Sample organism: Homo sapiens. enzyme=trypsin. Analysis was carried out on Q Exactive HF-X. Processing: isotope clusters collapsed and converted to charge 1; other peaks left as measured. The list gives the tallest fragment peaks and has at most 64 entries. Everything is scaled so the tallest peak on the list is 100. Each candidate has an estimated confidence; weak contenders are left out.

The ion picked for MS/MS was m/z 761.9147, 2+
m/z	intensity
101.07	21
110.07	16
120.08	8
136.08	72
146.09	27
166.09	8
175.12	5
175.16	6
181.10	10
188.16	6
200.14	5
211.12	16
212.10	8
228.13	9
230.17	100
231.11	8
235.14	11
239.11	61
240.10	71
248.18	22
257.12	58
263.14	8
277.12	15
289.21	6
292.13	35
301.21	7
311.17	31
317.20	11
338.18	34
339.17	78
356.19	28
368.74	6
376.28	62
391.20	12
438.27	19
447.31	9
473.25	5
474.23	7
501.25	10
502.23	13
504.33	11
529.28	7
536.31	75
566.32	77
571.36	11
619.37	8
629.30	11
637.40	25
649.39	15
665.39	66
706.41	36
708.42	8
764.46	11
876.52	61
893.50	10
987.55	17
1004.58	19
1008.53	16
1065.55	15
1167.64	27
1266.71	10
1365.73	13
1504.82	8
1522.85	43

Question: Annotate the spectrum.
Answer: 376.28 -> y(1), 536.31 -> y(2), 649.39 -> y(3), 706.41 -> y(4), 876.52 -> y(6), 1004.58 -> y(7), 1167.64 -> y(8), 1266.71 -> y(9), 257.12 -> b(2), 356.19 -> b(3), 987.55 -> y(7)-17, 239.11 -> b(2)-18, 240.10 -> b(2)-17, 338.18 -> b(3)-18, 339.17 -> b(3)-17, 501.25 -> b(4)-18, 502.23 -> b(4)-17, 629.30 -> b(5)-18, 101.07 -> a(1), 200.14 -> int(QV-28), 228.13 -> int(QV), 235.14 -> int(VY-28), 263.14 -> int(VY), 292.13 -> int(YQ), 391.20 -> int(QVY), 136.08 -> imm Y, 230.17 -> cleaved tag

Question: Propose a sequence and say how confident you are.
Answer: QQVYQLGGIC(cam)K(tmt)
Certainty: confident, 99%

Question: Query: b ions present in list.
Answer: b2 and b3.

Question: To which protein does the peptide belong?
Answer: Plakophilin-1 (PKP1, Q13835), residues 281 to 291.